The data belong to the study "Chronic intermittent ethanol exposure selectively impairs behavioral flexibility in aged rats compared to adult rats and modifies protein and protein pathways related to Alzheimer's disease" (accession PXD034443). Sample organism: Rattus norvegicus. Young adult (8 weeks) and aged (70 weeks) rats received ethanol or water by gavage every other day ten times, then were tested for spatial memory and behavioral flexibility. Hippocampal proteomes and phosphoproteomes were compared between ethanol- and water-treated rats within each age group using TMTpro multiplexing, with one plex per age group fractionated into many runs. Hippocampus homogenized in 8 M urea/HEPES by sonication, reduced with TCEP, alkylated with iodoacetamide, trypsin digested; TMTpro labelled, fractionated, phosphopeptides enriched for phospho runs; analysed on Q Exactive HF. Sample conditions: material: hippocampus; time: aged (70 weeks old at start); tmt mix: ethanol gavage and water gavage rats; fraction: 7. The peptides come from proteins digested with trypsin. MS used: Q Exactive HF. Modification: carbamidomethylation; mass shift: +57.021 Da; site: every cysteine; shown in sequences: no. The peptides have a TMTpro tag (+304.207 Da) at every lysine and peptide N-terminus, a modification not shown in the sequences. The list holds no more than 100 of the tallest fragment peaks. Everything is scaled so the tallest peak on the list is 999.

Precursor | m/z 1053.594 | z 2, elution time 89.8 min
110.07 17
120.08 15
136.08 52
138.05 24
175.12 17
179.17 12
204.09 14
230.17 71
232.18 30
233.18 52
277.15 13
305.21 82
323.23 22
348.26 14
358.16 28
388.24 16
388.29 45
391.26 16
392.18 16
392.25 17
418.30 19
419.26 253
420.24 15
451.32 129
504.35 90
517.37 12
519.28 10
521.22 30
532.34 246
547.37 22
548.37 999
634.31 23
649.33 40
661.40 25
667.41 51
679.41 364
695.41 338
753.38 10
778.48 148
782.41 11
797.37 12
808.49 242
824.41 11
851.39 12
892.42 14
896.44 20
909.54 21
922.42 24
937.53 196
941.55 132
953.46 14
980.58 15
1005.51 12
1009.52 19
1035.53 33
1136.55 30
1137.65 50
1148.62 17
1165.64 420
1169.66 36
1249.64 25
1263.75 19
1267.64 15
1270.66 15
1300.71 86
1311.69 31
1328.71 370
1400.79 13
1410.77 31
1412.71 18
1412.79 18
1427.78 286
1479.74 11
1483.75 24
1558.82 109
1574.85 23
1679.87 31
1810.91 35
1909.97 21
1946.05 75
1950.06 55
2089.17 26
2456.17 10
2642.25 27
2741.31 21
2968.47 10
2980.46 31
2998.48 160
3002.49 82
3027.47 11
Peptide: NIYLEDIYVMPK
Probability correct: 99%
PTMs: only the fixed ones; Calculated monoisotopic mass: 2105.1728 Da; Intensity explained: 77%; Protein match: Spermidine/spermine N1-acetyltransferase family member 2 (Sat2, A0A0G2K1J8); Location: 172-183; Precursor neutral mass: 2105.173 Da
Matched peaks:
136.08: Imm-Y
277.15: int IY
305.21: cleaved tag
358.16: int LED
391.26: a1+
392.18: int DIY
419.26: b1+
451.32: y1+
504.35: a2+
519.28: int IYLE
521.22: int YLED
532.34: b2+
548.37: y2+
661.40: y3-H2O+
667.41: a3+
679.41: y3+
695.41: b3+
778.48: y4+
808.49: b4+
909.54: a5+
937.53: b5+
941.55: y5+
1035.53: b6-NH3+
1137.65: a7+
1148.62: b7-NH3+
1165.64: b7+
1169.66: y7+
1300.71: a8+
1311.69: b8-NH3+
1328.71: b8+
1427.78: b9+
1558.82: b10+
1574.85: y10+